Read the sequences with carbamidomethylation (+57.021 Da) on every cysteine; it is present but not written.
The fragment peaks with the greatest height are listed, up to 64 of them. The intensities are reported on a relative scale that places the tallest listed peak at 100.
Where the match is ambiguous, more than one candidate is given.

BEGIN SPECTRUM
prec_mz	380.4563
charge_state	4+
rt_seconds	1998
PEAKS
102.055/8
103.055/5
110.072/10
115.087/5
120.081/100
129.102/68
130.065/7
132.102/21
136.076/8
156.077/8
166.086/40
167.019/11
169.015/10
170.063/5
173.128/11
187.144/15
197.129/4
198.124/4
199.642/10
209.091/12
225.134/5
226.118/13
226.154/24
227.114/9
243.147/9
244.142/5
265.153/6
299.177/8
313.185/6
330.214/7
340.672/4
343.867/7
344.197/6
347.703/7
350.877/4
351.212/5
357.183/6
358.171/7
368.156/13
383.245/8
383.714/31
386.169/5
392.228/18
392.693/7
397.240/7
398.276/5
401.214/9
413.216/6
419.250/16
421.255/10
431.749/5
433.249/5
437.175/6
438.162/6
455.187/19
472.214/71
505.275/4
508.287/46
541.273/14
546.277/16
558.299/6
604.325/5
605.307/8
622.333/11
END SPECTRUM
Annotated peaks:
  166.086 y1
  265.153 y2
  421.255 y3
  508.287 y4
  622.333 y5
  243.147 b2
  357.183 b3
  472.214 b4
  604.325 y5-H2O
  605.307 y5-NH3
  225.134 b2-H2O
  226.118 b2-NH3
  455.187 b4-NH3
  340.672 b6-NH3²⁺
  541.273 b10-NH3²⁺
  226.154 internal PK
  244.142 internal SR
  313.185 internal PKS
  358.171 internal KND
  120.081 Imm-F
Best match: NKNDPKSINSRVF
Reliability: 98%
PTMs: none
Formula: C65H107N21O21
Theoretical neutral mass: 1517.7950 Da
Error: +0.7 ppm
Cleavages seen: 8 of 12
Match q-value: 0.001

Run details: Source species: Homo sapiens. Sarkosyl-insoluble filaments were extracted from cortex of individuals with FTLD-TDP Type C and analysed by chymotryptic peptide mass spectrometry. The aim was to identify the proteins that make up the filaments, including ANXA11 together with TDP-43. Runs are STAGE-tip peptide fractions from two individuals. Sample details: material: prefrontal cortex, sarkosyl-insoluble filament extract; clinical group: FTLD-TDP type C; extract: sarkosyl-insoluble, chymotrypsin digest; fraction: 3. Protein digestion was performed with chymotrypsin. Mass spectrometer: Q Exactive Plus. Fragmentation method: HCD.